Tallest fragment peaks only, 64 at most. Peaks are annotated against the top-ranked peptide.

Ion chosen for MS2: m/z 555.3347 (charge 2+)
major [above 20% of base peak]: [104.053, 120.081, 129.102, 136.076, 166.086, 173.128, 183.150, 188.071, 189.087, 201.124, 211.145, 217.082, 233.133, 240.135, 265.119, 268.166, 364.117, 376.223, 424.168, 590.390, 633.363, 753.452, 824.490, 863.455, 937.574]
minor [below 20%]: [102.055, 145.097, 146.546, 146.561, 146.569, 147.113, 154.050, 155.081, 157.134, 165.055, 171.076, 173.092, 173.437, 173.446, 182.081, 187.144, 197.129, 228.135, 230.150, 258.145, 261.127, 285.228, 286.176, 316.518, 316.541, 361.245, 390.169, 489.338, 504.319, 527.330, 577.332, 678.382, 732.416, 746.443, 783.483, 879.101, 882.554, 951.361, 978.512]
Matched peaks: {"147.113": "y(1)", "361.245": "y(3)", "489.338": "y(4)", "590.390": "y(5)", "753.452": "y(6)", "824.490": "y(7)", "937.574": "y(8)", "173.092": "b(2)", "286.176": "b(3)", "129.102": "y(1)-H2O", "230.150": "y(2)-H2O", "155.081": "b(2)-H2O", "268.166": "b(3)-H2O", "145.097": "a(2)", "136.076": "immonium Y"}
Assignment: ATLAYTKLTK (prob. 99%)
Modifications: none | Chemical formula: C51H88N12O15 | Calculated monoisotopic mass: 1108.6492 Da | Mass error: +5.1 ppm | Explained intensity: 36% | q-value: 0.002 | Source protein: Dedicator of cytokinesis protein 1 (DOCK1, Q14185) | Species: Homo sapiens | Precursor neutral mass: 1108.655 Da | Order not fixed by the main ion series: A1-T2, L8-T9

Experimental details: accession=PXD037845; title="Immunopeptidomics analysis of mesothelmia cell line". The biological material was derived from Homo sapiens. Cryomilled cells lysed in IGEPAL buffer; HLA-I complexes captured with W6/32 antibody, eluted with 10% acetic acid, RP-HPLC fractionated into 48 fractions concatenated to 10; nanoLC C18 Orbitrap Fusion DDA, HCD, no enzyme. Take into account that no protease digestion was applied to these peptides. MS/MS acquired on Orbitrap Fusion.